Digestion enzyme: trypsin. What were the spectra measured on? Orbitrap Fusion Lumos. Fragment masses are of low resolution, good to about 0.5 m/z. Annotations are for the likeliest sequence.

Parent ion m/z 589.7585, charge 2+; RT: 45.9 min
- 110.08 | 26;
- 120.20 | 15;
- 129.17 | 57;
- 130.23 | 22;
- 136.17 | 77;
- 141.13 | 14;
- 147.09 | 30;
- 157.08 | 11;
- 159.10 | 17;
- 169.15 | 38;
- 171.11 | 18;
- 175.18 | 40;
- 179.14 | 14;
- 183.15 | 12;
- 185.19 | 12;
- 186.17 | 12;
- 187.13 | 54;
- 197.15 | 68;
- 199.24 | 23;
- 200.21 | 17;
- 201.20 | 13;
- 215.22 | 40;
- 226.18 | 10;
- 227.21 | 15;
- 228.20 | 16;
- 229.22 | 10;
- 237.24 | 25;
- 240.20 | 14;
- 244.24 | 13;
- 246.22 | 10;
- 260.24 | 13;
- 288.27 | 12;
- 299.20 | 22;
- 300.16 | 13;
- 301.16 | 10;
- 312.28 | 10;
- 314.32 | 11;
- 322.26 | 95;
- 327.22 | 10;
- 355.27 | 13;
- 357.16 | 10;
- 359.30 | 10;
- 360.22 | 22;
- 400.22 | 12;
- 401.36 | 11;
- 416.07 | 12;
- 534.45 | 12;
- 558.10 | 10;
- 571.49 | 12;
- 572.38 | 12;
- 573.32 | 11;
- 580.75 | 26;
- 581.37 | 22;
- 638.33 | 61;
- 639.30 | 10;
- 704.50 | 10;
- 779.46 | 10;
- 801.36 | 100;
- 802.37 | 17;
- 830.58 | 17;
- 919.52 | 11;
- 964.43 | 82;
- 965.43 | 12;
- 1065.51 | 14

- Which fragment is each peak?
  175.18	y1
322.26	y2
638.33	y5
801.36	y6
964.43	y7
1065.51	y8
215.22	b2
157.08	y1-H2O
197.15	b2-H2O
360.22	b3-H2O
187.13	a2
580.75	p-H2O++
120.20	immonium F
136.17	immonium Y
639.30	y5 isotope
802.37	y6 isotope
965.43	y7 isotope

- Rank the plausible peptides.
  (+42.01)-ATYYSNDFR
Chance of being right: 99%

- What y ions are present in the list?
  y1, y2, y5, y6, y7 and y8.

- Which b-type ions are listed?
  b2.